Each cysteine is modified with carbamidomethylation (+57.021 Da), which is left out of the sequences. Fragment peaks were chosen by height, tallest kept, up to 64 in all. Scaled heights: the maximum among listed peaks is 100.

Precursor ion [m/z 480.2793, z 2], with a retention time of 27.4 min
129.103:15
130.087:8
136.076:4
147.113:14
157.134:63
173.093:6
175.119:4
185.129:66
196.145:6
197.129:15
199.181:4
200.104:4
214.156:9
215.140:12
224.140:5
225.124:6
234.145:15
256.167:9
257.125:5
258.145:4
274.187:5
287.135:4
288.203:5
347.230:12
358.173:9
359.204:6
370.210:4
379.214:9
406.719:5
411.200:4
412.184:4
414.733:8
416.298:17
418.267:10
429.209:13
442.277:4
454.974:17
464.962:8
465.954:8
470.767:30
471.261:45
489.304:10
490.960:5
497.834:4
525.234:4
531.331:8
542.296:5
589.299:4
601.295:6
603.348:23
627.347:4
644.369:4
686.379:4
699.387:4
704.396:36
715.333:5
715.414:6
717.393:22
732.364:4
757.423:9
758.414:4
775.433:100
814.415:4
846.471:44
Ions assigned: 129.103 y1-H2O | 130.087 y1-NH3 | 147.113 y1 | 157.134 a2 | 173.093 int. AT | 185.129 b2 | 234.145 y2 | 256.167 b3 | 257.125 int. NAA | 287.135 int. ATN | 347.230 y3 | 358.173 int. AATN | 370.210 int. NAAI | 379.214 y8-H2O++ | 414.733 y9-H2O++ | 418.267 y4 | 471.261 b5 | 489.304 y5 | 542.296 b6 | 603.348 y6 | 686.379 y7-H2O | 704.396 y7 | 757.423 y8-H2O | 758.414 y8-NH3 | 775.433 y8 | 846.471 y9
Suggested sequence: LAATNAAISK
Confidence: firm
Chemical formula: C41H74N12O14; Mass error: -0.7 ppm; Matched intensity: 66%; Bonds covered: 9 of 9; Source protein: SLIT-ROBO Rho GTPase-activating protein 3 (SRGAP3, O43295); Measured neutral mass: 958.544 Da; Stretches of unproven order: none

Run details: The sample analysed here came from Homo sapiens. Dissociation method: HCD.